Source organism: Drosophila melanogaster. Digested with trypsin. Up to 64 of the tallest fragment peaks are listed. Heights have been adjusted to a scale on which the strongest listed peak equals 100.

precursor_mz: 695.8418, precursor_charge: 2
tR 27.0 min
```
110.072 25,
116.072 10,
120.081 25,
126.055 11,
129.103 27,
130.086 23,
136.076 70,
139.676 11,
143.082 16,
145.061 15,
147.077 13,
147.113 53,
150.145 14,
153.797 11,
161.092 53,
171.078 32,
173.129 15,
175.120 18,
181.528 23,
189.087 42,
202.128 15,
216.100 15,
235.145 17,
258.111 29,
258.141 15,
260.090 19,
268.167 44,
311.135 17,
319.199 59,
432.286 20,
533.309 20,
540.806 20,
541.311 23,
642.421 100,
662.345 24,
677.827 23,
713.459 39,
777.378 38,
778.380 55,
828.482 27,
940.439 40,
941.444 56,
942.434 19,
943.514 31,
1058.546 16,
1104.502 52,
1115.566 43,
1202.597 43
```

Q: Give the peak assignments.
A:
129.103 → y(1)-H2O
130.086 → y(1)-NH3
145.061 → int SG
147.113 → y(1)
161.092 → a(2)
171.078 → b(2)-H2O
189.087 → b(2)
258.111 → b(3)-H2O
260.090 → int SGD
319.199 → y(3)
432.286 → y(4)
642.421 → y(6)
713.459 → y(7)
828.482 → y(8)
943.514 → y(9)
1058.546 → y(10)
1115.566 → y(11)
1202.597 → y(12)

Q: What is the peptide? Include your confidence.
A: TSSGDDDAPLLTAK (99%)

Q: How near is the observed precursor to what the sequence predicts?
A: We calculate m/z 695.8385, so the error is +4.8 ppm.

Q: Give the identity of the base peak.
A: m/z 642.421 is assigned as y(6), that is, the last 6 residues (PLLTAK), charge 1+.